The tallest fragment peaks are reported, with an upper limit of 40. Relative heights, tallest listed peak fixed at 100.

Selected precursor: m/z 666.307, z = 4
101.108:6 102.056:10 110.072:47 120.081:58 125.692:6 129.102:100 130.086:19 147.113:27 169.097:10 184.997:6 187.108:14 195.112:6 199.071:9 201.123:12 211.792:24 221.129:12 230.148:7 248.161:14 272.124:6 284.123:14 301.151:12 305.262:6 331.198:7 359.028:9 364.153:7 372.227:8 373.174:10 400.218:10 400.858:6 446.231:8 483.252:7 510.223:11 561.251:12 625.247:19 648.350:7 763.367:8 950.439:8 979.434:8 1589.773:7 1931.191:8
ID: KGDVTFDTDEHVRHDATIDDM[Oxidation]TK
Probability: 90%
From protein: Beta-ketothiolase BktB (bktB, Q0KBP1)
Species: Cupriavidus necator
Neutral mass: 2661.199 Da
Peak identities: 129.102 y1-H2O, 120.081 Imm-F, 110.072 Imm-H, 147.113 y1, 625.247 y5, 130.086 y1-NH3, 248.161 y2, 284.123 b3-NH3, 561.251 y5-CH4SO, 201.123 int VT, 301.151 b3, 510.223 y4, 169.097 b2-NH3, 102.056 Imm-E, 373.174 b7-H2O++, 400.218 b4, 950.439 y16++, 979.434 b9, 372.227 a4, 763.367 b7, 483.252 b5-H2O, 364.153 int TFD, 331.198 y3-CH4SO, 230.148 y2-H2O, 101.108 a1, 272.124 int GDV

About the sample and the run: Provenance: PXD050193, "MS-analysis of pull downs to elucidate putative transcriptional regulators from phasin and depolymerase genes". Organism: Cupriavidus necator H16. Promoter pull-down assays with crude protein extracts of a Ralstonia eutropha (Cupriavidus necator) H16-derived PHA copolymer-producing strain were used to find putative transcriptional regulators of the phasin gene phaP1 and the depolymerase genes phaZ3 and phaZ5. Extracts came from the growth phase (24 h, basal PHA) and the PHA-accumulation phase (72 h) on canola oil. Sample details: strain: Re2058/pCB113 (derived from H16); material: promoter pull-down eluate from crude protein extract; medium: mineral salts medium with canola oil and urea; treatment: promoter DNA pull-down. Enzyme: trypsin. The data come from Q Exactive HF. Note that fragments of known charge are reported as if singly charged.